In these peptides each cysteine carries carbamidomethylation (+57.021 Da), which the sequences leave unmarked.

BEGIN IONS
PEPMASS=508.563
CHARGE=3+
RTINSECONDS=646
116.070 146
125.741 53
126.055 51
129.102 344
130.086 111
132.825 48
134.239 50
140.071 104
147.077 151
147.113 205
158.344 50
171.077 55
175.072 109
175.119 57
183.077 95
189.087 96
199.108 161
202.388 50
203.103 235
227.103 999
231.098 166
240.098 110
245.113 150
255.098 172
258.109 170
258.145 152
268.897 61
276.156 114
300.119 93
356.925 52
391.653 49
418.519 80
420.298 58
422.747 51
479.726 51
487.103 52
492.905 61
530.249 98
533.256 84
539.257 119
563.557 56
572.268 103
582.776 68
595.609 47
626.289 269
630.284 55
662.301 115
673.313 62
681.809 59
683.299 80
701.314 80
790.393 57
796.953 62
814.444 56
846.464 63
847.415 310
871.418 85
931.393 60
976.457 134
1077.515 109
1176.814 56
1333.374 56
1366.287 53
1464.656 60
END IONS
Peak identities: a1 116.070; y1-H2O 129.102; y1-NH3 130.086; y1 147.113; y3 2+ 203.103; a2 245.113; b2-H2O 255.098; y2-H2O 258.145; y2 276.156; y8-H2O 2+ 479.726; y9-H2O 2+ 530.249; y4 533.256; y9 2+ 539.257; y10 2+ 582.776; y11 2+ 626.289; y5 662.301; y12-H2O 2+ 681.809; y6 790.393; y7 847.415; y8 976.457; y9 1077.515
Shortlist:
1. (+42.01)-TESSTEGKEQEEK (0.99)
Protein match: Matrin-3 (MATR3, P43243) | Residues: 618-630 | Neutral mass: 1522.667 Da

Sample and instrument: This sample is of Homo sapiens origin. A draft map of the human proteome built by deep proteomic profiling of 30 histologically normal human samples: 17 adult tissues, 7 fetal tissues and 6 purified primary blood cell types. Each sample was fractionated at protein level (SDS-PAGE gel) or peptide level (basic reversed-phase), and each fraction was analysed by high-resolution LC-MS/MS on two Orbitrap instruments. The digest was prepared with trypsin. Fragmentation by HCD.